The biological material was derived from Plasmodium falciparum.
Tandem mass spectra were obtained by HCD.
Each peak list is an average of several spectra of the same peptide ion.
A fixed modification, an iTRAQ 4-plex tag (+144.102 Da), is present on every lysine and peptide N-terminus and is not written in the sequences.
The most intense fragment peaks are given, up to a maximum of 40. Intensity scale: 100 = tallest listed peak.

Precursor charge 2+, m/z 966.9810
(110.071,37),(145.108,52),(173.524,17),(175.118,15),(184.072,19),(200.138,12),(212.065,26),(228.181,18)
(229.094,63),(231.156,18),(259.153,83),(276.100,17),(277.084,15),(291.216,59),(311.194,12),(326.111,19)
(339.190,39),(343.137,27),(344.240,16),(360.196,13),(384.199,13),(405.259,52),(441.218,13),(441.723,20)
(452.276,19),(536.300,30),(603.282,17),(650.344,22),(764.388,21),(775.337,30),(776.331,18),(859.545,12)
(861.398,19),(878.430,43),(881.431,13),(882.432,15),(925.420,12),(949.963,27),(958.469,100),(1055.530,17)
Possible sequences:
- NLNNNNNINNNMNK, confident, 99%
Calculated monoisotopic mass: 1931.9475 Da | Bond coverage: 7 of 13
Ion assignments: intact tag = 145.11; int NN = 229.09; a1 = 231.16; b1 = 259.15; y1 = 291.22; int NNN = 343.14; a2 = 344.24; y2 = 405.26; y3 = 536.30; y4 = 650.34; y5 = 764.39; y6-17 = 861.40; y6 = 878.43; b7-17 = 925.42; p-17^2 = 958.47; b8 = 1055.53